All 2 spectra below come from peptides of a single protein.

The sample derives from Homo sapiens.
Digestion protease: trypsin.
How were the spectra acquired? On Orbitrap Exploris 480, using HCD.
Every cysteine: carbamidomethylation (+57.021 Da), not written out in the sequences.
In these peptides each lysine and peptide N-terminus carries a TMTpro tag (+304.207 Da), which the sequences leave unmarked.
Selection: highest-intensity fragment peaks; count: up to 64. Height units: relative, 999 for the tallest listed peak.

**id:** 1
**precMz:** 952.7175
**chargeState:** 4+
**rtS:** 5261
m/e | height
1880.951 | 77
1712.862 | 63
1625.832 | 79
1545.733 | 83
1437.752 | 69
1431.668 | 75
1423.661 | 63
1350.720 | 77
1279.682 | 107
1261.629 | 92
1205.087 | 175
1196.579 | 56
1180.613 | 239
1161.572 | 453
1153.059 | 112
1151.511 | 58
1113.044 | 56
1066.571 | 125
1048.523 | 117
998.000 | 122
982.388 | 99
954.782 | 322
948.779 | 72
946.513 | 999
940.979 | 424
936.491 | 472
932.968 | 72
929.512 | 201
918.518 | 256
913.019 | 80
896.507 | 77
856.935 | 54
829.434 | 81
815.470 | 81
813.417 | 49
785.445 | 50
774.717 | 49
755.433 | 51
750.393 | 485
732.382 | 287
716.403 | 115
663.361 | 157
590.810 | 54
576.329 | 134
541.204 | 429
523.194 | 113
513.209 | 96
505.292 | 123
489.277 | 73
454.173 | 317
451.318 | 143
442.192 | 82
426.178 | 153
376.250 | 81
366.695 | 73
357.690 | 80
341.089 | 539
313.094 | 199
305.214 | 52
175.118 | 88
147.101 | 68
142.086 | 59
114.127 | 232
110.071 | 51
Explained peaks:
175.118 y1
489.277 y4
716.403 y6
815.470 y7
929.512 y8
1066.571 y9
1180.613 y10
590.810 y10++
1279.682 y11
1350.720 y12
1437.752 y13
1625.832 y15
813.417 y15++
1712.862 y16
856.935 y16++
1880.951 y18
940.979 y18++
998.000 y19++
1048.523 y20++
1113.044 y21++
1161.572 y22++
774.717 y22+++
1205.087 y23++
1261.629 y24++
1431.668 y26++
954.782 y26+++
376.250 b1
505.292 b2
576.329 b3
663.361 b4
750.393 b5
946.513 b7
1153.059 y22-NH3++
1196.579 y23-NH3++
732.382 b5-H2O
829.434 b6-H2O
918.518 a7
313.094 int(PY[Phospho]-CO)
341.089 int(PY[Phospho])
442.192 int(PETN)
454.173 int(PY[Phospho]L)
541.204 int(PY[Phospho]LS)
110.071 imm(H)
305.214 whole tag
Interpretation: AEASSPVPY[Phospho]LSPETNPASSTSAVNHNVNLTNVR, secure, 99%

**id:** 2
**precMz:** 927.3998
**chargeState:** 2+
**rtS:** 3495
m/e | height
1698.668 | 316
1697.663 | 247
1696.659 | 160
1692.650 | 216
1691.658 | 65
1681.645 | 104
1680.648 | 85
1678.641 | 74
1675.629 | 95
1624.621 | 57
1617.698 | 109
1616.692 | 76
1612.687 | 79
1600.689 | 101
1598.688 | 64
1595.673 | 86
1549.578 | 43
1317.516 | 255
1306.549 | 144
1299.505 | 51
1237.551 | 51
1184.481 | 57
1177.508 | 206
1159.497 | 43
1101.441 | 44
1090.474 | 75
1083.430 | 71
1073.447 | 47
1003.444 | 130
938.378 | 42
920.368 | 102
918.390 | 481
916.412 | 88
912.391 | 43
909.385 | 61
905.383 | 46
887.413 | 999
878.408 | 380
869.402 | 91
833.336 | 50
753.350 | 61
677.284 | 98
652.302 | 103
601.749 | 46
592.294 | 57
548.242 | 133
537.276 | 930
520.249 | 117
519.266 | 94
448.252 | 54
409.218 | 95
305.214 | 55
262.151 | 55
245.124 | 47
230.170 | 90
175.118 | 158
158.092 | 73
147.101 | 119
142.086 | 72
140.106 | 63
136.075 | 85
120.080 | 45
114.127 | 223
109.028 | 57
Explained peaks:
175.118 y1
262.151 y2
409.218 y3
537.276 y4
652.302 y5
753.350 y6
916.412 y7
1003.444 y8
1090.474 y9
1177.508 y10
1306.549 y11
548.242 b1
677.284 b2
938.378 b5
1101.441 b6
1317.516 b8
158.092 y1-NH3
245.124 y2-NH3
519.266 y4-H2O
1073.447 y9-NH3
1159.497 y10-H2O
833.336 b4-H2O
920.368 b5-H2O
1083.430 b6-H2O
1184.481 b7-H2O
1299.505 b8-H2O
520.249 a1
878.408 precursor-H3PO4++
918.390 precursor-H2O++
120.080 imm(F)
136.075 imm(Y)
305.214 whole tag
Interpretation: Y[Phospho]ESSSYTDQFSR, secure, 99%

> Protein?
Tight junction protein 1 (TJP1, Q07157).